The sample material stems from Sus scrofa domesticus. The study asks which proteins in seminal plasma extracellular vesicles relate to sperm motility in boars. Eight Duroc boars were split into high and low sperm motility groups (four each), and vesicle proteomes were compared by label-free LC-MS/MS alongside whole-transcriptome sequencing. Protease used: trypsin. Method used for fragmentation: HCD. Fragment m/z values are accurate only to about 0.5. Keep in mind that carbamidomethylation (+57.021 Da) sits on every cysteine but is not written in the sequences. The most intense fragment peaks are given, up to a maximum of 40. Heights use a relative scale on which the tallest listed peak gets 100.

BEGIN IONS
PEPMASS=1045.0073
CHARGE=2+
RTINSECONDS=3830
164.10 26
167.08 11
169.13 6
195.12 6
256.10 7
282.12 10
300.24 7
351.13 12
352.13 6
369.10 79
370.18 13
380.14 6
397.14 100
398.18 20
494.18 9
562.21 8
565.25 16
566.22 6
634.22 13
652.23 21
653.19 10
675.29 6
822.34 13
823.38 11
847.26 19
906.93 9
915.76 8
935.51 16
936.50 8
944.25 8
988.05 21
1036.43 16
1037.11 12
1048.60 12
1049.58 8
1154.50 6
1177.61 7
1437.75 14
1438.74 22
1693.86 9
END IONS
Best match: DSGHPASPYEIIFLRDSQG (firm, 99%)
Modified residues: none | Calculated mass: 2087.9912 Da | Explained intensity: 67% | Bonds covered: 12 of 18 | Order taken from the database: D1-S2, P8-Y9, R15-G19
Assigned peaks:
y5: 562.21
y6: 675.29
y7: 822.34
y8: 935.51
y9: 1048.60
y10: 1177.61
y12: 1437.75
y15²⁺: 847.26
y16²⁺: 915.76
y17²⁺: 944.25
b4: 397.14
b5: 494.18
b6: 565.25
b7: 652.23
b11: 1154.50
b4-NH3: 380.14
b7-H2O: 634.22
a4: 369.10
b4 13C: 398.18
b6 13C: 566.22
b7 13C: 653.19
y8 13C: 936.50
y9 13C: 1049.58